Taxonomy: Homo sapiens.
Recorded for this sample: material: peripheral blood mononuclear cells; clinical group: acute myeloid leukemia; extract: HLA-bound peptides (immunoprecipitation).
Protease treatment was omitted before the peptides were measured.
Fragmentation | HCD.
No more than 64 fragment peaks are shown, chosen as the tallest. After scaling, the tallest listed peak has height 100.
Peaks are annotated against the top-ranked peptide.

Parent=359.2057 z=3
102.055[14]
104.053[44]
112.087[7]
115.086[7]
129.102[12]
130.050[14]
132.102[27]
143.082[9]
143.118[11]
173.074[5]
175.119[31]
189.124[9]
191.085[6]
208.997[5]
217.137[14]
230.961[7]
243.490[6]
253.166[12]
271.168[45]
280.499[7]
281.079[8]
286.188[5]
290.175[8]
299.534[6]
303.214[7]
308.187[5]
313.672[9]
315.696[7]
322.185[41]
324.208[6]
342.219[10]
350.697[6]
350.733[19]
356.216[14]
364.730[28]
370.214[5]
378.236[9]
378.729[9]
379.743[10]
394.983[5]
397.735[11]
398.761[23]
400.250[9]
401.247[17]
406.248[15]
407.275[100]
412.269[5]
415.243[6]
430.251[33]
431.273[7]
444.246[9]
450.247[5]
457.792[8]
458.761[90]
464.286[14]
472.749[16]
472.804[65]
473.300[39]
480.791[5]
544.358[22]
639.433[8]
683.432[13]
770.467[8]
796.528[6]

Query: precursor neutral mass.
The calculation (m/z − 1.00728) × 3 returns 1074.595 Da.

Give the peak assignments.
{"y1 +L": 132.102, "y2 +G": 189.124, "y8^2": 480.791, "b5^2": 322.185, "b6^2 +L": 378.729, "b7^2 +M": 444.246, "b8^2 +G": 472.749, "b5-17^2": 313.672, "b6-17^2": 370.214, "imm M": 104.053, "imm R-17": 112.087}

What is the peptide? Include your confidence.
1. DRKSRLMGL (98%)